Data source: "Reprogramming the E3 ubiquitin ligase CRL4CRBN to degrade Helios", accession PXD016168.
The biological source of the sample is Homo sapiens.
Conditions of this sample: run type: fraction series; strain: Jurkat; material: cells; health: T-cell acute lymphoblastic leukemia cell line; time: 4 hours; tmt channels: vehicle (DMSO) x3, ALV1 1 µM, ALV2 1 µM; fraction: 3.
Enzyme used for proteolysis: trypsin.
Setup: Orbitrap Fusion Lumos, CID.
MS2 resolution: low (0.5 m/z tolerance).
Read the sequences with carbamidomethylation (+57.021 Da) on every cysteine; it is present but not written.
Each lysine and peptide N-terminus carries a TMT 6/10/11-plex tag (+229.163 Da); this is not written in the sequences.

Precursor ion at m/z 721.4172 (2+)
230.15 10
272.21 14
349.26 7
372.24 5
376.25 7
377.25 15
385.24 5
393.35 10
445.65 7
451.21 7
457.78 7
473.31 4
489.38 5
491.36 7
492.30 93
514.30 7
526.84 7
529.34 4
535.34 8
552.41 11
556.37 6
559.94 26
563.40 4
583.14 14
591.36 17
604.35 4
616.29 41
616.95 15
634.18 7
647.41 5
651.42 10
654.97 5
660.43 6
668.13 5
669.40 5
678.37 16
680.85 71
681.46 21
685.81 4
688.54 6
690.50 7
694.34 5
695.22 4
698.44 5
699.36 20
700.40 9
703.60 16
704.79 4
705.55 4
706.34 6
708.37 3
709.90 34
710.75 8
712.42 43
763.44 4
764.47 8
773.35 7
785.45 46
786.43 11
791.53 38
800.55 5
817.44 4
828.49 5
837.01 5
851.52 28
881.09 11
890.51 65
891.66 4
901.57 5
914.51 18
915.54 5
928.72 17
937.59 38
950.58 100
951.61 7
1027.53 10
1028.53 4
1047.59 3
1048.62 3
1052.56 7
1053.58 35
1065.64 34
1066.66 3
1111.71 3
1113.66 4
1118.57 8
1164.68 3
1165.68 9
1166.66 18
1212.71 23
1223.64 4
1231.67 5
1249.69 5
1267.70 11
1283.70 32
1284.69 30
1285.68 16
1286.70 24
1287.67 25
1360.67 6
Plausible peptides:
1. FDVSLVYLTR	secure
Monoisotopic mass: 1440.8180 Da
Precursor error: +1.3 ppm
Share of listed intensity explained: 42%
Source protein: Transcription factor E2F6 (E2F6, O75461)
Protein's organism: Homo sapiens
Matched peaks:
552.41: y4
651.42: y5
764.47: y6
851.52: y7
950.58: y8
1065.64: y9
377.25: b1
492.30: b2
591.36: b3
678.37: b4
791.53: b5
890.51: b6
1053.58: b7
1166.66: b8
1267.70: b9
372.24: y3-NH3
535.34: y4-NH3
1047.59: y9-H2O
1048.62: y9-NH3
660.43: b4-H2O
1249.69: b9-H2O
349.26: a1
563.40: a3
763.44: a5
712.42: prec-H2O++
891.66: b6 13C
951.61: y8 13C
1066.66: y9 13C